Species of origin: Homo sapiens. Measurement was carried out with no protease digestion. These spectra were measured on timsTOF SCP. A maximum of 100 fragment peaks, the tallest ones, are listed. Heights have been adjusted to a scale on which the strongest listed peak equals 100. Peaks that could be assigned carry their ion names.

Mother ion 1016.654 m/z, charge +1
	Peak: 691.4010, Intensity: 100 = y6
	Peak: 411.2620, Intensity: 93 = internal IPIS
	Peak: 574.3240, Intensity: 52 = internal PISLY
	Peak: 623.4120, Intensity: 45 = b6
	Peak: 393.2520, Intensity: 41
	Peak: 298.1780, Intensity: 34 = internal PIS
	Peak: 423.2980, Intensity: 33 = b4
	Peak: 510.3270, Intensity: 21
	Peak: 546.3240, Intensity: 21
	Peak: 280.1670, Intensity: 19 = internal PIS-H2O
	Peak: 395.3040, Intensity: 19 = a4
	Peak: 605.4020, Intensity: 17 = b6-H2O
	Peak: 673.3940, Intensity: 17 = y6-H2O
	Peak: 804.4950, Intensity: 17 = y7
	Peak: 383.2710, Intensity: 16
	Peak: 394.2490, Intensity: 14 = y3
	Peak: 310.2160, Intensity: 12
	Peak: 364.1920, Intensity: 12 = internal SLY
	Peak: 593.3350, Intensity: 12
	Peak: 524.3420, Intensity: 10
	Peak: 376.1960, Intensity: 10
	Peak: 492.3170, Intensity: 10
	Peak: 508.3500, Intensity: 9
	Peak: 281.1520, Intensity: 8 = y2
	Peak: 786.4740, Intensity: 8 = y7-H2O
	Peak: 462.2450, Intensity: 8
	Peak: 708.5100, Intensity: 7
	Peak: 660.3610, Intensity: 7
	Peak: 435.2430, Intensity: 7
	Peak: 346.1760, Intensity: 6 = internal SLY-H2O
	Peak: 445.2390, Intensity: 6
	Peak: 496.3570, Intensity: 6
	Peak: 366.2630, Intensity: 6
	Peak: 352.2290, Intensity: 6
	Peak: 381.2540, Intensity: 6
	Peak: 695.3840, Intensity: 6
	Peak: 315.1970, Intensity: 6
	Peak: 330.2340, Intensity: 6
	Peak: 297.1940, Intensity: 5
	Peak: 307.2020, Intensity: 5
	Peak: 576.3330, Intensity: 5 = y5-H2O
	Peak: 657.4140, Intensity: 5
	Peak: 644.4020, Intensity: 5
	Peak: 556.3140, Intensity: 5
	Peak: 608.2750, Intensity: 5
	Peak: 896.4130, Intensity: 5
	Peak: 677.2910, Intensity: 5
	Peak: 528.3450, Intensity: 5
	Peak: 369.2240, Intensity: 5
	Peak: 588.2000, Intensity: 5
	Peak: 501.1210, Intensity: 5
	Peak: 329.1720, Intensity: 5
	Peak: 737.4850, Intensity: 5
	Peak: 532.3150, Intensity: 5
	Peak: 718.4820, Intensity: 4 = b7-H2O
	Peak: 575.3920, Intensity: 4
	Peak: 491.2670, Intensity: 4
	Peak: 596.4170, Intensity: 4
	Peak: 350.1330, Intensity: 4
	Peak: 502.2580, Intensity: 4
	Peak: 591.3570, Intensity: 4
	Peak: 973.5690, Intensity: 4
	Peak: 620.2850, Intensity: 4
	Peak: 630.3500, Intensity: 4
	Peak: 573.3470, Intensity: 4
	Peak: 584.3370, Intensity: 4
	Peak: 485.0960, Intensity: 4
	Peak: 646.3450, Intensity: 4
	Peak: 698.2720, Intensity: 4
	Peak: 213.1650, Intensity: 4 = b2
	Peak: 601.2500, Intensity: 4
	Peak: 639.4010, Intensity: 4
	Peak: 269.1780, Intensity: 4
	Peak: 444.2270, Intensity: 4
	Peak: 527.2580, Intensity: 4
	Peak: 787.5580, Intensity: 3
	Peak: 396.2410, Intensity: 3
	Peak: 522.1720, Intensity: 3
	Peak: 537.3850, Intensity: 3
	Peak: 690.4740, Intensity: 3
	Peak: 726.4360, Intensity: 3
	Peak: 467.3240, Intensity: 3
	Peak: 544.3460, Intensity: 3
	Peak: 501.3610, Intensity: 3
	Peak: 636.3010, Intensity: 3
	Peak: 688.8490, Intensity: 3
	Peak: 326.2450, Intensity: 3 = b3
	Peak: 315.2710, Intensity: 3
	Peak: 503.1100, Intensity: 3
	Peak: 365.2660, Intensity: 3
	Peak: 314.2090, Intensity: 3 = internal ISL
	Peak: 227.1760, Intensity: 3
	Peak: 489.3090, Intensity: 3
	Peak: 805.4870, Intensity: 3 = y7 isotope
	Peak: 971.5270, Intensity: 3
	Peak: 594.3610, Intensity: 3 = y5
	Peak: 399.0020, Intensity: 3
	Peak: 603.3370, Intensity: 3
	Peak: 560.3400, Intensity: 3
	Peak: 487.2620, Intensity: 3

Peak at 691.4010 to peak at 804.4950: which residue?
The peaks are 113.0940 apart, matching leucine or isoleucine (L/I) with residue mass 113.0841.

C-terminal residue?
Valine [V].

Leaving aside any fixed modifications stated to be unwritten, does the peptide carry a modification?
None to report.

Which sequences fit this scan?
VLIPISLYV
Confidence: fairly high
Other candidates: VLIPSILYV, very low
The order of two neighbouring residues is in doubt.

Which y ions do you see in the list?
y2, y3, y5, y6 and y7.